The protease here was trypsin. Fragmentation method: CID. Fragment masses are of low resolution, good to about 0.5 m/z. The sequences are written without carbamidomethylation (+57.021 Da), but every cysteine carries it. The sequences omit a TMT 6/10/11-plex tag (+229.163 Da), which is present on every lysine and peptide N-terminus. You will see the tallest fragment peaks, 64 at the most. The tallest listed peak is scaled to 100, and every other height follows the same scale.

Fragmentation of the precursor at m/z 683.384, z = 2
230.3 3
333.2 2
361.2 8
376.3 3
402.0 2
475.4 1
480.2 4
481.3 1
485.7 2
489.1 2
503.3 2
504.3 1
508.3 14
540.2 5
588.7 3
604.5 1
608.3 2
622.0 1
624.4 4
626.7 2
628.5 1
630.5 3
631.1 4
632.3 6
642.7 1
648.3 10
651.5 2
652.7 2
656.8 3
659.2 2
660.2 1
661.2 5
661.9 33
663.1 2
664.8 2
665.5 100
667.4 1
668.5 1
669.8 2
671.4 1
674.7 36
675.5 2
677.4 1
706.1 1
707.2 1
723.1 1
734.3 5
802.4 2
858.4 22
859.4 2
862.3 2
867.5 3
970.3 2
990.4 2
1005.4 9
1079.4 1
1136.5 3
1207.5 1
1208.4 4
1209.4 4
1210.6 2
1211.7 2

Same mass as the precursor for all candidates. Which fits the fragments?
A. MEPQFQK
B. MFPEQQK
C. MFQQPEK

B = MFPEQQK.

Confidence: 0.98
Fragment matches:
* 376.3 = y1
* 632.3 = y3
* 858.4 = y5
* 1005.4 = y6
* 361.2 = b1
* 508.3 = b2
* 734.3 = b4
* 862.3 = b5
* 990.4 = b6
* 480.2 = a2
* 674.7 = precursor-H2O 2+
* 859.4 = y5 isotope